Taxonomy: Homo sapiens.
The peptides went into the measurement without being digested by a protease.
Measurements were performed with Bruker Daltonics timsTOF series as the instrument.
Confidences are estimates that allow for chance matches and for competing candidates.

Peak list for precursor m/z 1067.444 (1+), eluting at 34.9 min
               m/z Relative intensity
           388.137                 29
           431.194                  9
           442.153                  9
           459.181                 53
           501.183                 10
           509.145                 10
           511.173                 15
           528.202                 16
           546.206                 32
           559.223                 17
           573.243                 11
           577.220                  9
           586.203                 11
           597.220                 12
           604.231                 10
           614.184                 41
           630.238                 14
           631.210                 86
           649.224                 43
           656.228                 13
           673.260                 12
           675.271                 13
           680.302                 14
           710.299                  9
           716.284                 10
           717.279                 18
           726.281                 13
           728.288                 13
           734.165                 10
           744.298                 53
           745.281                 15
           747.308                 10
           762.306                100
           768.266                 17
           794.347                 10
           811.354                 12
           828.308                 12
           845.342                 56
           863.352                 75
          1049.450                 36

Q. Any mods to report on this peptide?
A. No.

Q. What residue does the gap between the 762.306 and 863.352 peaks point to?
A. A gap of 101.046 fits threonine (T), residue mass 101.048.

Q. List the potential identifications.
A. {"DSANASCITW": "99%"}

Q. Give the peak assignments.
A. b5-NH3 442.153; b5 459.181; b6-H2O 528.202; b6 546.206; b7-H2O 631.210; b7 649.224; y6 680.302; b8-H2O 744.298; b8-NH3 745.281; b8 762.306; y7 794.347; b9-H2O 845.342; b9 863.352